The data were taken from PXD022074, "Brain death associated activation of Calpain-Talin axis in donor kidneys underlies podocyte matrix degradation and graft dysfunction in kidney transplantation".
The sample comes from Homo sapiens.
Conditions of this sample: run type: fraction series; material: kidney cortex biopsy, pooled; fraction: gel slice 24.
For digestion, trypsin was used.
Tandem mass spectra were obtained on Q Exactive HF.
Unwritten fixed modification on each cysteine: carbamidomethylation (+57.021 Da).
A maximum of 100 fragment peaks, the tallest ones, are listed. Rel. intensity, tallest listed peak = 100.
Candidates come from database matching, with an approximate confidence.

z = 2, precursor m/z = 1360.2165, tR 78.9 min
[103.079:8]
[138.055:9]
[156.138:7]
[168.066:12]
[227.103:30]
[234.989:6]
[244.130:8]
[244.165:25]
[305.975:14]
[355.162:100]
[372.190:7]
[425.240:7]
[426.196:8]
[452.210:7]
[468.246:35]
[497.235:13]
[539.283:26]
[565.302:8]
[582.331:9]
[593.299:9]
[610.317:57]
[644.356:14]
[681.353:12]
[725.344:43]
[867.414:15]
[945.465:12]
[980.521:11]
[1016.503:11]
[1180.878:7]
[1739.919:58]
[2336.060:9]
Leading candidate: AAPEQIAADIPEVVVSLAWDESLAPK [probable]
Modifications: none; Chemical formula: C123H195N29O40; Theoretical neutral mass: 2718.4116 Da; Error: +2.5 ppm; Backbone bonds with an ion: 9 of 25; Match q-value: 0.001
Marked peaks: y2 244.165; int(PEQ) 355.162; int(PEVV) 425.240; int(APEQ) 426.196; int(PEQI) 468.246; b5 497.235; int(PEQIA) 539.283; b6-NH3 593.299; b6 610.317; y6 644.356; b7 681.353; b9 867.414; y8 945.465; y9 1016.503; y16 1739.919